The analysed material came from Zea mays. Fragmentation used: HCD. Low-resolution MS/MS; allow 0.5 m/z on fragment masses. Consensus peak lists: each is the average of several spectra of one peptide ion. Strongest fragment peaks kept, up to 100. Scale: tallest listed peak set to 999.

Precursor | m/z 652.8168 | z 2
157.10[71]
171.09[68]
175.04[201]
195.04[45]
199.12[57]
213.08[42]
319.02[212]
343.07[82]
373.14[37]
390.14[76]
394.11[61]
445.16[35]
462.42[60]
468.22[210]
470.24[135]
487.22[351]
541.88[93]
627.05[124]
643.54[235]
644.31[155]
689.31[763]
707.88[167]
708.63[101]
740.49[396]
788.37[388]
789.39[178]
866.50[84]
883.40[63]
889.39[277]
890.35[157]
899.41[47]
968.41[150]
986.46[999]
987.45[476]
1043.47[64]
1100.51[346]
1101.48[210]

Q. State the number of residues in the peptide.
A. Residue count: 12.

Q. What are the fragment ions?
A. 175.04 y1 +R, 487.22 y4 +QAI, 689.31 y6 +SD, 788.37 y7 +V, 889.39 y8 +T, 445.16 y8(2+), 986.46 y9 +P, 1100.51 y10 +N, 319.02 b3 +GM(+15.99)N, 157.10 y1-H2O, 470.24 y4-NH3, 968.41 y9-H2O, 541.88 y10-H2O(2+), 643.54 prec-H2O(2+), 789.39 y7+i, 890.35 y8+i, 987.45 y9+i, 1101.48 y10+i

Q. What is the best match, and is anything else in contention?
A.
1. GM(+15.99)NPTVSDQAIR, secure

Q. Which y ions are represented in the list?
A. y1, y4, y6, y7, y8, y9 and y10.